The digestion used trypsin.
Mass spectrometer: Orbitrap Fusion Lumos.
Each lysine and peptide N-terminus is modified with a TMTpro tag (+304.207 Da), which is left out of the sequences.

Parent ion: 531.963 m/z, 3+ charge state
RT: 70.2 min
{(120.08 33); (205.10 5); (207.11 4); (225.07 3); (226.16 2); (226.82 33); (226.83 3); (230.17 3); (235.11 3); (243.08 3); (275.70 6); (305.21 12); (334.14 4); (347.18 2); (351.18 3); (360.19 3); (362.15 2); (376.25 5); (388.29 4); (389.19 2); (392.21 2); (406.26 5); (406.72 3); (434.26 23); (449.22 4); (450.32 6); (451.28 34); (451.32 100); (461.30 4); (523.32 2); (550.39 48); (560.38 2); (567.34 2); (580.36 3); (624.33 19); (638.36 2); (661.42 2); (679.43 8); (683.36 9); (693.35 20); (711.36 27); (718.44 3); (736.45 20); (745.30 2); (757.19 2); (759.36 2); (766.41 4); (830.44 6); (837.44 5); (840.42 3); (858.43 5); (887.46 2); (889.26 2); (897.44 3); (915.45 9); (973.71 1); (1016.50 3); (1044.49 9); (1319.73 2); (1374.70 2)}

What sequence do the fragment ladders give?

Since the precursor at m/z 531.963 has charge 3+, its neutral mass is 1592.867 Da.

Reading from the C-terminal end, the y series starts at water plus a proton (19.018):
y1 451.32: +432.30 = K(+304.21)
y2 550.39: +99.07 = V
y3 679.43: +129.04 = E
y4 736.45: +57.02 = G
End of the y ladder to MH+: 857.42 = an unread stretch

From the N-terminus, the b series, with one proton (1.007) as its origin:
b1 434.26: +433.25 = E with the terminal +304.21
b2 624.33: +190.07 = W(+3.99)
b3 711.36: +87.03 = S
b4 858.43: +147.07 = F
b5 915.45: +57.02 = G
b6 1044.49: +129.04 = E
(MH+ - H2O) less the final b ion: 531.37 = tentatively K(+304.21) + V, order unknown

The peptide EW[Trp->Kynurenin]SFGEVK is the match, with a theoretical mass of 1592.870 Da.

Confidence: 0.90
Assigned peaks: 451.32 -> y1, 226.16 -> y1++, 550.39 -> y2, 275.70 -> y2++, 679.43 -> y3, 736.45 -> y4, 434.26 -> b1, 624.33 -> b2, 711.36 -> b3, 858.43 -> b4, 915.45 -> b5, 1044.49 -> b6, 661.42 -> y3-H2O, 718.44 -> y4-H2O, 693.35 -> b3-H2O, 840.42 -> b4-H2O, 897.44 -> b5-H2O, 406.26 -> a1, 683.36 -> a3, 830.44 -> a4, 887.46 -> a5, 1016.50 -> a6, 205.10 -> int(FG), 207.11 -> int(SF-CO), 235.11 -> int(SF), 334.14 -> int(FGE), 120.08 -> imm. F, 305.21 -> whole tag